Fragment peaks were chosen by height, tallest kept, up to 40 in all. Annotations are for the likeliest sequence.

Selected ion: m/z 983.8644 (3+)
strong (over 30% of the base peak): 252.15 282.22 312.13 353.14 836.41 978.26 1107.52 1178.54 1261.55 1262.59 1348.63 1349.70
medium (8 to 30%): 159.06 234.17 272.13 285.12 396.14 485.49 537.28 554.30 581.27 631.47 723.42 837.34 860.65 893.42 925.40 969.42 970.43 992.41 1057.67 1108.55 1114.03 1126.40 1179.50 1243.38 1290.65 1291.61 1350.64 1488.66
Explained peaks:
- 252.15: y2 +PK(+8)
- 353.14: y3 +T
- 969.42: y8
- 485.49: y8^2+
- 1261.55: y10 +YE
- 631.47: y10^2+
- 1488.66: y12 +NI
- 1057.67: y19^2+
- 1114.03: y20^2+ +L
- 537.28: b5
- 723.42: b6 +W
- 836.41: b7 +L
- 893.42: b8 +G
- 992.41: b9 +V
- 1107.52: b10 +D
- 554.30: b10^2+
- 1178.54: b11 +A
- 1348.63: b13 +LG
- 970.43: y17-18^2+
- 396.14: a4
- 1290.65: b23-17^2+ or b23-18^2+
- 159.06: W immonium
- 837.34: b7 isotope
- 1108.55: b10 isotope
- 1179.50: b11 isotope
- 1262.59: y10 isotope
Sequence: K(+8)GTELWLGVDALGLNIYEHDDK(+8)LTPK(+8)
Confidence: confident, 99%
Chemical formula: C115[13C]18H209N27[15N]6O41
Theoretical neutral mass: 2948.5710 Da
Intensity explained: 69%
Bond coverage: 13 of 25
Protein: Radixin (RDX, P35241)
Position in protein: 212-237
Species: Homo sapiens
Precursor neutral mass: 2948.571 Da
Residues the ladder does not order: K1-L5, L12-G13, N15-I16, Y17-E18, H19-L23, P25-K26

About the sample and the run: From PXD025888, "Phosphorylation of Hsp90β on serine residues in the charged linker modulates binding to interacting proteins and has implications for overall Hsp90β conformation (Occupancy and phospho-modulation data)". The sample is from Homo sapiens. Tandem mass spectra were obtained on Orbitrap Fusion. Fragment masses are of low resolution, good to about 0.5 m/z.